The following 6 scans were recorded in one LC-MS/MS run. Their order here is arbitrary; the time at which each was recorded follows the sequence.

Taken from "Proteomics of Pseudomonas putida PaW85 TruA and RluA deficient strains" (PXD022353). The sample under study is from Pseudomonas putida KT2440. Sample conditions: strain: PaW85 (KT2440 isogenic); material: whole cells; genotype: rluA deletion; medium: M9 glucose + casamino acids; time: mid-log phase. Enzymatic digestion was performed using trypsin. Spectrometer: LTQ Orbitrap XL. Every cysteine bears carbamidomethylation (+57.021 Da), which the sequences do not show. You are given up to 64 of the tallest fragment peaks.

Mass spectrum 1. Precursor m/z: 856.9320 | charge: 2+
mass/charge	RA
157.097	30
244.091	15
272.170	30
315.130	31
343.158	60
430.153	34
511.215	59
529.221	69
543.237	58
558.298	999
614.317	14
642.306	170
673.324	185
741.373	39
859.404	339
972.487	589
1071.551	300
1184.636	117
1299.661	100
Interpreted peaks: 558.298 (y5), 673.324 (y6 +D), 859.404 (y7 +W), 972.487 (y8 +L), 1071.551 (y9 +V), 1184.636 (y10 +L), 1299.661 (y11 +D), 157.097 (b2 +VG), 343.158 (b4 +AD), 529.221 (b6 +AD), 642.306 (b7 +L), 741.373 (b8 +V), 511.215 (b6-H2O), 244.091 (internal GAD), 315.130 (internal GADA)
Assignment: VGADADLVLWDPQGTR
Assignment confidence: confident, 99%
RT: 177.8 min

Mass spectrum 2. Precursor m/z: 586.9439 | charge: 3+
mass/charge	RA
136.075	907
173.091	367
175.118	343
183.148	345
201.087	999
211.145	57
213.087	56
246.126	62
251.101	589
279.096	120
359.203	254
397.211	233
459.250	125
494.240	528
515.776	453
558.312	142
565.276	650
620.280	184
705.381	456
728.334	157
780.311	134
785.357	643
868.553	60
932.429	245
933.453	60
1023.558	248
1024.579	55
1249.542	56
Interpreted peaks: 175.118 (y1 +R), 494.240 (y4 +TSM), 565.276 (y5 +A), 728.334 (y6 +Y), 785.357 (y7 +G), 932.429 (y8 +F), 1249.542 (y11 +GEM), 201.087 (b2 +AE), 397.211 (b4 +VP), 173.091 (a2), 183.148 (internal PL-CO), 211.145 (internal PL), 136.075 (imm(Y))
Assignment: AEVPLGEMFGYATSMR
Assignment confidence: confident, 99%
RT: 216.1 min

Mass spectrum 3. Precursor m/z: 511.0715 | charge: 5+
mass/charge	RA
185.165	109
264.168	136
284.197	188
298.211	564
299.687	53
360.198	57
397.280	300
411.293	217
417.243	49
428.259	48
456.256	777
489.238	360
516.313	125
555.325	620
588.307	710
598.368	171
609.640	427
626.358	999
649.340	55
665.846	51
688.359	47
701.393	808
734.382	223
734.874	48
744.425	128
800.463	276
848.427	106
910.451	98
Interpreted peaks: 360.198 (y3 +QGR), 489.238 (y4 +E), 588.307 (y5 +V), 701.393 (y6 +I), 800.463 (y7 +V), 665.846 (y12 2+), 734.382 (y13 2+ +H), 848.427 (y15 2+ +DI), 609.640 (y16 3+ +M), 456.256 (b4), 555.325 (b5 +V), 626.358 (b6 +A), 688.359 (b19 3+), 428.259 (a4), 598.368 (a6)
Assignment: LRGEVAVMDIHDETGKVIVEQGR
Assignment confidence: confident, 99%
RT: 125.3 min

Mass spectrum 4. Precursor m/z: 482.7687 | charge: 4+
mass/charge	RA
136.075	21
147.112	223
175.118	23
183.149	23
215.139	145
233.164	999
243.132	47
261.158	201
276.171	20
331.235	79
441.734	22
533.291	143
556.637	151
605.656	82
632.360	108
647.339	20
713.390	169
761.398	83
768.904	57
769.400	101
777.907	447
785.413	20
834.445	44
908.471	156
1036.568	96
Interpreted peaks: 147.112 (y1 +K), 331.235 (y3 +AI), 533.291 (y5 +SD), 632.360 (y6 +V), 761.398 (y7 +E), 908.471 (y8 +F), 1036.568 (y9 +K), 713.390 (y12 2+ +NFK), 777.907 (y13 2+ +E), 834.445 (y14 2+ +I), 556.637 (y14 3+), 605.656 (y15 3+ +F), 261.158 (b2 +LF), 768.904 (y13-H2O 2+), 769.400 (y13-NH3 2+), 233.164 (a2), 215.139 (internal IE-CO), 243.132 (internal IE), 276.171 (internal FK)
Assignment: LFIENFKKFEVSDAIK
Assignment confidence: confident, 99%
RT: 173.0 min

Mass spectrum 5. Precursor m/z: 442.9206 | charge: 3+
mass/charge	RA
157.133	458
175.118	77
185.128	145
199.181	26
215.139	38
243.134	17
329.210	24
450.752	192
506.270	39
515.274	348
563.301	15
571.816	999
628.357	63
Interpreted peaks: 175.118 (y1 +R), 329.210 (y5 2+), 450.752 (y7 2+ +NE), 515.274 (y8 2+ +E), 571.816 (y9 2+ +L), 628.357 (y10 2+ +L), 185.128 (b2 +AL), 506.270 (y8-H2O 2+), 563.301 (y9-NH3 2+), 157.133 (a2), 215.139 (internal LE-CO), 243.134 (internal LE)
Assignment: ALLENEVNRLR
Assignment confidence: confident, 99%
RT: 115.8 min

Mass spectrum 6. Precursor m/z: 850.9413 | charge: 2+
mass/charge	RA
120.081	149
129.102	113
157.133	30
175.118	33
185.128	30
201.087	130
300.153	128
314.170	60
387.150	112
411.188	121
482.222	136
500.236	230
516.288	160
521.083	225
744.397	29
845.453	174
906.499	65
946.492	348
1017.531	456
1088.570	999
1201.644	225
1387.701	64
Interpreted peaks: 175.118 (y1 +R), 516.288 (y4 +NIN), 744.397 (y6 +LD), 845.453 (y7 +T), 946.492 (y8 +T), 1017.531 (y9 +A), 1088.570 (y10 +A), 1201.644 (y11 +I), 1387.701 (y13 +DA), 201.087 (b2 +EA), 314.170 (b3 +L), 500.236 (b5 +DA), 411.188 (b4-H2O), 482.222 (b5-H2O), 157.133 (internal AL-CO), 185.128 (internal AL), 300.153 (internal ALD)
Assignment: EALDAIAATTLDNINR
Assignment confidence: confident, 99%
RT: 191.2 min